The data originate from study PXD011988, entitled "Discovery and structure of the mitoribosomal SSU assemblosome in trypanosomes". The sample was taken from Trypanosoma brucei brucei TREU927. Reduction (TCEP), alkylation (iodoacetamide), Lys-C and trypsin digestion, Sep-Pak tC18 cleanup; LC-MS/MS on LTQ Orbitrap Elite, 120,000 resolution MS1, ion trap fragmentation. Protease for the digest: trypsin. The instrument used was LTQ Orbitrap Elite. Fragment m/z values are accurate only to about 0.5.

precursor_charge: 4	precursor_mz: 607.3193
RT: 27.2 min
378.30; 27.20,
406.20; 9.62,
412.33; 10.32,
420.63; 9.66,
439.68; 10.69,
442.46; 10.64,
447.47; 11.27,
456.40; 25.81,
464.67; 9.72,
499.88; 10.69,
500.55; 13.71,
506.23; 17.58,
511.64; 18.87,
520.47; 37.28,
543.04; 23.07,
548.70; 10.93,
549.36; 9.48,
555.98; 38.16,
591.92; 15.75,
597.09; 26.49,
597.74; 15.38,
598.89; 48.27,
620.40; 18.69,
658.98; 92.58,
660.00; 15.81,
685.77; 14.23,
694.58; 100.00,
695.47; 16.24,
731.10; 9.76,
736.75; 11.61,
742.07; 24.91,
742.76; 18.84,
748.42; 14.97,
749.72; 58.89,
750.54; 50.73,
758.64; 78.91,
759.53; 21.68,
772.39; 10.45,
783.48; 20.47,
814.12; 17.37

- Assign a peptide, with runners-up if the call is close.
  LAQHGLYQQATPIVDELHHQK [almost certain, 99%]

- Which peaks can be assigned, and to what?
  y3 = 412.33 | b8^2 = 456.40 | b9^2 = 520.47 | y4 = 549.36 | b10^2 = 555.98 | b6 = 620.40 | y11^2 = 658.98 | y12^2 = 694.58 | y13^2 = 758.64 | b7 = 783.48

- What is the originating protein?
  Pentacotripeptide-repeat region of PRORP domain-containing protein (Tb03.5L5.360, Q580V1), residues 97 to 117.

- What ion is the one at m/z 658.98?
  The peak at m/z 658.98 is y11^2: the last 11 residues (TPIVDELHHQK), charge 2+.